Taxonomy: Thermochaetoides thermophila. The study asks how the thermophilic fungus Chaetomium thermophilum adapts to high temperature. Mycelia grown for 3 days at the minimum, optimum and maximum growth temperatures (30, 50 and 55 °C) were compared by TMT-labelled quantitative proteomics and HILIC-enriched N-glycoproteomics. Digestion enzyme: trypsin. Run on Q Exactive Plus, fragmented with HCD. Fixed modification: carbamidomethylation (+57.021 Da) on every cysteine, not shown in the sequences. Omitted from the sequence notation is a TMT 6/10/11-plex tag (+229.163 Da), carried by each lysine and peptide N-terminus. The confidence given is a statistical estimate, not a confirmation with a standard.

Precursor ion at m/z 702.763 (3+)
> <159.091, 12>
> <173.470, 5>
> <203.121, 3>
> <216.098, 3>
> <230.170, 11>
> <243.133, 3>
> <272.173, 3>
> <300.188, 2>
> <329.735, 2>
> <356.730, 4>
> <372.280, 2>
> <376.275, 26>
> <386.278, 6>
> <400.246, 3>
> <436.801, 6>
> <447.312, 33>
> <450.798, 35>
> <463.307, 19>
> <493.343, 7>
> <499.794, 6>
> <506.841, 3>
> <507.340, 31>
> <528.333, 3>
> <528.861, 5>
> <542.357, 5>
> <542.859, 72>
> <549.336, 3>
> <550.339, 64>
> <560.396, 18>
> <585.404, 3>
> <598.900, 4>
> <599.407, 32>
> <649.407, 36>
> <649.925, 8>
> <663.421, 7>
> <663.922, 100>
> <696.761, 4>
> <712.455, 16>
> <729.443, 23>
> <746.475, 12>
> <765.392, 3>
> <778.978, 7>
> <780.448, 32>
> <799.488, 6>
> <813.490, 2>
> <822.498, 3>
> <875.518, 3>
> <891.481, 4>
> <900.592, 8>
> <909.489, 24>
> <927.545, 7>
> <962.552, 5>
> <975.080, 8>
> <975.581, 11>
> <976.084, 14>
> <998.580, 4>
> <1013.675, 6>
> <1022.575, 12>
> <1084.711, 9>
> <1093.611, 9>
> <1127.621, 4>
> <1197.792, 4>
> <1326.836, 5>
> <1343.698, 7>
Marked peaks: {"whole tag": 230.170, "int LE": 243.133, "b2++": 329.735, "y1": 376.275, "b3++": 386.278, "b4++": 450.798, "y2": 463.307, "b5++": 507.340, "b6++": 542.859, "y3": 550.339, "b7++": 599.407, "y4": 649.407, "b8++": 663.922, "prec-H2O+++": 696.761, "b9++": 729.443, "b10++": 778.978, "y5": 780.448, "b11-H2O++": 813.490, "b11++": 822.498, "y6-H2O": 891.481, "b4": 900.592, "y6": 909.489, "b5": 1013.675, "y7": 1022.575, "b6": 1084.711, "y8": 1093.611, "b7": 1197.792, "b8": 1326.836}
Top candidate: KALEIALEMVSSK (0.99)
Molecular formula: C86[13C]12H171N18[15N]3O26S
Theoretical neutral mass: 2105.2738 Da
Bonds covered: 11 of 12
From protein: Coatomer subunit beta (CTHT_0034860, G0S6G7)
Species: Chaetomium thermophilum
Precursor neutral mass: 2105.267 Da